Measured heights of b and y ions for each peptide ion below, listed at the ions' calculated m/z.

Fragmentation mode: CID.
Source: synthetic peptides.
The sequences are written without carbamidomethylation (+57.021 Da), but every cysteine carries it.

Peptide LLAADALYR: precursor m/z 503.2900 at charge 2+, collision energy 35
(175.119, 9)[y1] (227.175, 289)[b2] (298.213, 97)[b3] (319.169, 1)[y5++] (338.182, 75)[y2]
(369.250, 66)[b4] (390.206, 21)[y7++] (446.748, 19)[y8++] (451.266, 40)[y3] (484.277, 49)[b5]
(522.303, 55)[y4] (555.314, 32)[b6] (637.330, 159)[y5] (668.398, 59)[b7] (708.367, 184)[y6]
(779.405, 999)[y7] (831.461, 20)[b8] (892.489, 24)[y8]

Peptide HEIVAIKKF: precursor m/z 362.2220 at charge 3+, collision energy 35
(166.086, 320)[y1] (211.642, 24)[y3++] (240.134, 77)[b4++] (267.109, 387)[b2] (268.184, 436)[y4++]
(275.653, 70)[b5++] (294.181, 370)[y2] (303.702, 628)[y5++] (332.195, 25)[b6++] (353.237, 489)[y6++]
(380.193, 999)[b3] (396.242, 18)[b7++] (409.779, 223)[y7++] (422.276, 738)[y3] (460.290, 658)[b8++]
(474.300, 621)[y8++] (479.261, 901)[b4] (535.360, 536)[y4] (550.298, 782)[b5] (606.397, 643)[y5]
(663.382, 267)[b6] (705.466, 52)[y6] (791.477, 88)[b7]

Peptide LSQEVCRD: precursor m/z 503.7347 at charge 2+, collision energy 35
(201.123, 141)[b2] (275.126, 58)[y4++] (290.146, 336)[y2] (329.182, 58)[b3] (403.677, 999)[y6++]
(437.216, 500)[b7++] (447.193, 251)[y7++] (450.177, 969)[y3] (458.225, 301)[b4] (549.245, 593)[y4]
(557.293, 255)[b5] (678.288, 693)[y5] (717.324, 78)[b6] (806.346, 414)[y6] (873.425, 17)[b7]
(893.378, 173)[y7]

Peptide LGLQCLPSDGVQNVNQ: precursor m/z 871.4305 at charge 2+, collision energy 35
(261.119, 48)[y2] (284.197, 7)[b3] (360.188, 16)[y3] (412.255, 45)[b4] (474.231, 44)[y4]
(572.286, 77)[b5] (602.289, 107)[y5] (685.370, 728)[b6] (701.358, 41)[y6] (758.379, 33)[y7]
(782.423, 41)[b7] (869.455, 2)[b8] (960.438, 13)[y9] (984.482, 33)[b9] (1041.503, 99)[b10]
(1057.491, 999)[y10] (1140.572, 119)[b11] (1170.575, 69)[y11] (1268.630, 107)[b12] (1330.606, 48)[y12]
(1382.673, 45)[b13] (1458.664, 5)[y13] (1481.742, 230)[b14] (1595.785, 43)[b15]

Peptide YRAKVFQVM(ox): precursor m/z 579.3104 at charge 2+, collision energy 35
(166.053, 50)[y1] (260.156, 8)[b4++] (265.122, 297)[y2] (309.690, 41)[b5++] (320.172, 109)[b2]
(383.224, 44)[b6++] (391.209, 23)[b3] (393.180, 58)[y3] (447.253, 39)[b7++] (496.787, 999)[b8++]
(519.304, 204)[b4] (540.249, 241)[y4] (618.372, 359)[b5] (639.317, 49)[y5] (765.441, 320)[b6]
(767.412, 23)[y6] (838.449, 106)[y7] (893.499, 523)[b7] (992.568, 225)[b8] (994.550, 6)[y8]